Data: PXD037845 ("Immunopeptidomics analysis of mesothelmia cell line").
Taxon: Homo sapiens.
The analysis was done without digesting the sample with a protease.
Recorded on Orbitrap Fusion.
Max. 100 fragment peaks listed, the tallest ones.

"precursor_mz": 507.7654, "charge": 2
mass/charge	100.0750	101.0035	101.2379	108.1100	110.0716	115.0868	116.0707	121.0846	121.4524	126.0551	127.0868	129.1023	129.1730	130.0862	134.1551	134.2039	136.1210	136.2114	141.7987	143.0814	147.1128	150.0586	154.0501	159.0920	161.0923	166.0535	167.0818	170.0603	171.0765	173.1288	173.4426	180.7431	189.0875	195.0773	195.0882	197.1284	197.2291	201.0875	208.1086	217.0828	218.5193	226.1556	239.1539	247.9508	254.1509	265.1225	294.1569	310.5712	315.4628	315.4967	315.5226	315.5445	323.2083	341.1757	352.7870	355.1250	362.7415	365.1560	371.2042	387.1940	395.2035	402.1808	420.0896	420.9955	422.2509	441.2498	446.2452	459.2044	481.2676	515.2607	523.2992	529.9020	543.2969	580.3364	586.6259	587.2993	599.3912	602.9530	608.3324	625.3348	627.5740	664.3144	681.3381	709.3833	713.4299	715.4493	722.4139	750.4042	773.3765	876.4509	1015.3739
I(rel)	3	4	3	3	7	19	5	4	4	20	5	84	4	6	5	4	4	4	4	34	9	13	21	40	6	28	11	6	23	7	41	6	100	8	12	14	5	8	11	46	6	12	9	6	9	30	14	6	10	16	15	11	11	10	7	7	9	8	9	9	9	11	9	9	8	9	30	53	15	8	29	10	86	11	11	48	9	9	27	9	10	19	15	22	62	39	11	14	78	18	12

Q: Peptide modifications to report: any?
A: Yes, report oxidation on M9.

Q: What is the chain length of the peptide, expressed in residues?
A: It has 9 residues.

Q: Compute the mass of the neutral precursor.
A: It comes to 1013.516 Da, via (m/z − 1.00728) × 2.

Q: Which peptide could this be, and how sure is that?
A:
1. AAVWKGHVM(+15.99) [99%]

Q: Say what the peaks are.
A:
y6	773.38
y4	459.20
y5	587.30
Imm-W	159.09
b2	143.08
y2	265.12
y5-64	523.30
y1	166.05
y6-64	709.38
a2	115.09
y5(2+)	294.16
b7	750.40
a7	722.41
y3	402.18
y6(2+)	387.19
y4-64	395.20
KGHV internal	422.25
Imm-H	110.07

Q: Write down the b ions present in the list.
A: b2 and b7.

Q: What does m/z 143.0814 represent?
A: The peak at m/z 143.0814 is the ion b2, which here means the first 2 residues (AA), charge 1+.